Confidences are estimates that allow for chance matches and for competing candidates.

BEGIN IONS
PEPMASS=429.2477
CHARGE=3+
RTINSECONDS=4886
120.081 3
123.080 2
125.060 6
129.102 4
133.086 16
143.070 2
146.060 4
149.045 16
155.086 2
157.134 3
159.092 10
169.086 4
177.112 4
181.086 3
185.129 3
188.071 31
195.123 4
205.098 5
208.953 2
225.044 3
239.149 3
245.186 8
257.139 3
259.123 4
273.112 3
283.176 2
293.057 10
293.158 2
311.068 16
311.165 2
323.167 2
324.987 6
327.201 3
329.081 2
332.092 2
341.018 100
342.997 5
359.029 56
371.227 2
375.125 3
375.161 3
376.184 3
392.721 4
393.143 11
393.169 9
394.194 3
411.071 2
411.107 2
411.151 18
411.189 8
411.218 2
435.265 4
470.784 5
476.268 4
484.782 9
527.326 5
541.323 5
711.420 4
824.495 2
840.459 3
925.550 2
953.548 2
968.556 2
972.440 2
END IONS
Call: KEIEQRLALW, highly likely
Mods: none | Share of listed intensity explained: 10% | Backbone bonds with an ion: 4 of 9 | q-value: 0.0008 | Protein: FERM, ARHGEF and pleckstrin domain-containing protein 1 (FARP1, Q9Y4F1) | Protein positions: 600-609 | Organism: Homo sapiens | Neutral mass: 1284.721 Da | Order not shown by the fragments: K1-I3, E4-R6, L7-A8
Peak assignments: W immonium at 159.092; b3-H2O(2+) at 177.112; y1 at 205.098; b3 at 371.227; b6(2+) at 392.721; b8-NH3(2+) at 476.268; b8(2+) at 484.782; b9(2+) at 541.323; b8 at 968.556

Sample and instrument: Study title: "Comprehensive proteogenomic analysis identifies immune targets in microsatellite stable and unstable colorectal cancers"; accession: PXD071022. Species sampled: Homo sapiens. Conditions of this sample: material: primary tumor tissue (sigmoid colon); clinical group: colon adenocarcinoma; extract: HLA class I peptides (W6/32 immunoprecipitation). Protease treatment was omitted before the peptides were measured. Recorded on Orbitrap Ascend.